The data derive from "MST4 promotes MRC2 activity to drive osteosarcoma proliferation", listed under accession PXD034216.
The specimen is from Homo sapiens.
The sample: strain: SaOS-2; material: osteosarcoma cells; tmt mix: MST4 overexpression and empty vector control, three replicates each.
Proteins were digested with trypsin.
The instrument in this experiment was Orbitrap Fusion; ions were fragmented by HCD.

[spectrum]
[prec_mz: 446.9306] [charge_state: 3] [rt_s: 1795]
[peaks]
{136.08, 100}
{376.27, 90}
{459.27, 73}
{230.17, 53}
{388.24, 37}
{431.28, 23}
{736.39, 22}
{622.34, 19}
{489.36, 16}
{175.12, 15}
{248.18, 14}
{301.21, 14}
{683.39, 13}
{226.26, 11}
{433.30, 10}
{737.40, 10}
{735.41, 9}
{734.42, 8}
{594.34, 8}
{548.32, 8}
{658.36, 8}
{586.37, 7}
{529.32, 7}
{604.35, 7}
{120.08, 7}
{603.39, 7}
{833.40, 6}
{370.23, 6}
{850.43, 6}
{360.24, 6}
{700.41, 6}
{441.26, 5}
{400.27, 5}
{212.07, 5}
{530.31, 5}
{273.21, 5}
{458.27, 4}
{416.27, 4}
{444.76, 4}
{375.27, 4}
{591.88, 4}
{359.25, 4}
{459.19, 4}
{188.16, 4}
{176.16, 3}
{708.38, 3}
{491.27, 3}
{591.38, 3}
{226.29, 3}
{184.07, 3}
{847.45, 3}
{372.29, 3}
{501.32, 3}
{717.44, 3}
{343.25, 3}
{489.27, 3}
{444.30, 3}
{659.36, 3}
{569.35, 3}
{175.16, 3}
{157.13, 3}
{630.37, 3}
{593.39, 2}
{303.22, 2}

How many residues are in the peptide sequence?
8 amino acid residues.

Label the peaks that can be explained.
136.08 -> immonium Y, 376.27 -> y1, 459.27 -> b3, 230.17 -> whole tag, 388.24 -> b2, 431.28 -> a3, 736.39 -> b5, 622.34 -> b4, 489.36 -> y2, 301.21 -> b1, 594.34 -> a4, 586.37 -> y3-NH3, 603.39 -> y3, 833.40 -> b6-NH3, 370.23 -> b2-H2O, 850.43 -> b6, 360.24 -> a2, 700.41 -> y4-NH3, 441.26 -> b3-H2O, 273.21 -> a1, 359.25 -> y1-NH3, 708.38 -> a5, 717.44 -> y4

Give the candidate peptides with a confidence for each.
[+229.1629]-ASAYNNLK[+229.1629]
Reliability: near certain, 99%
Other possibilities: none

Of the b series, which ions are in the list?
b1, b2, b3, b4, b5 and b6.